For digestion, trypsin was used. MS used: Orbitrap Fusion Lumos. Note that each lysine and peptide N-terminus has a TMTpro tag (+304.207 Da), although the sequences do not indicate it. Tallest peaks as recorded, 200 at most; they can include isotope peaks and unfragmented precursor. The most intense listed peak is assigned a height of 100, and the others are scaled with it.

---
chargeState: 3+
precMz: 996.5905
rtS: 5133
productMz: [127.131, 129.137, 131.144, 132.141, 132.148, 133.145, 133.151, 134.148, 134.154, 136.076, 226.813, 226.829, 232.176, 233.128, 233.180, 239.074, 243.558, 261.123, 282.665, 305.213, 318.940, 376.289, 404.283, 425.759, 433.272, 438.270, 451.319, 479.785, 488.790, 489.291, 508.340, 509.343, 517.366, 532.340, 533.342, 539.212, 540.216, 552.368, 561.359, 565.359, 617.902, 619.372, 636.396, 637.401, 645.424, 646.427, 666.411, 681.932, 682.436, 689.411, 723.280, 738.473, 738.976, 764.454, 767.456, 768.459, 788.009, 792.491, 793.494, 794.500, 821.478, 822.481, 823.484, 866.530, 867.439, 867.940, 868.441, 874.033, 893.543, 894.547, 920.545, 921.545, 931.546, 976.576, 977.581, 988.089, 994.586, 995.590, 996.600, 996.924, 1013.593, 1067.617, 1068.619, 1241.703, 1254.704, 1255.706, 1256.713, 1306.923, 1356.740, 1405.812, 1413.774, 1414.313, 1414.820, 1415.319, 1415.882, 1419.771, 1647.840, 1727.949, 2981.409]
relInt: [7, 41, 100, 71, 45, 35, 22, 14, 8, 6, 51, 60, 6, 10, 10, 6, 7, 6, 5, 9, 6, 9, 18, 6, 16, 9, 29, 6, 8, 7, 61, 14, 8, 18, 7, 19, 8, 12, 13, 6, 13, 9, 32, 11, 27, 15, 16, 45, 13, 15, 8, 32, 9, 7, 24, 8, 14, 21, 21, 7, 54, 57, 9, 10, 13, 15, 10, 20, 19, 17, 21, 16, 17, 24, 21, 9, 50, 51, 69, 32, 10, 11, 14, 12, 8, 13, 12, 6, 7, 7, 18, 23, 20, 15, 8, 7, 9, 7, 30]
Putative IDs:
1. VLGDKIQLVGDDLFVTNTK [confident, 99%]
Modified residues: only the fixed ones
Elemental formula: C117[13C]21H230N26[15N]6O39
Calculated mass: 2986.7525 Da
Cleavages seen: 17 of 18
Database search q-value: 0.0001
Observed mass: 2986.750 Da
Fragment ions: 127.131: tag reporter; 129.137: tag reporter; 131.144: tag reporter; 132.141: tag reporter; 132.148: tag reporter; 133.145: tag reporter; 133.151: tag reporter; 134.148: tag reporter; 134.154: tag reporter; 305.213: tag ion; 376.289: a1; 404.283: b1; 451.319: y1; 517.366: b2; 552.368: y2; 561.359: b5++; 617.902: b6++; 666.411: y3; 681.932: b7++; 682.436: b7++ 13C; 689.411: b4; 738.473: b8++; 738.976: b8++ 13C; 767.456: y4; 768.459: y4 13C; 788.009: b9++; 866.530: y5; 874.033: b11++; 931.546: b12++; 988.089: b13++; 1013.593: y6; 1241.703: y8; 1356.740: y9
Probable co-eluting peptide: QVLFTTPYYDNSALFVGQQGK (3+), giving 508.340: y2; 532.340: b2; 636.396: y3; 645.424: b3; 764.454: y4; 792.491: b4; 821.478: y5; 893.543: b5; 920.545: y6; 994.586: b6; 1067.617: y7; 1254.704: b8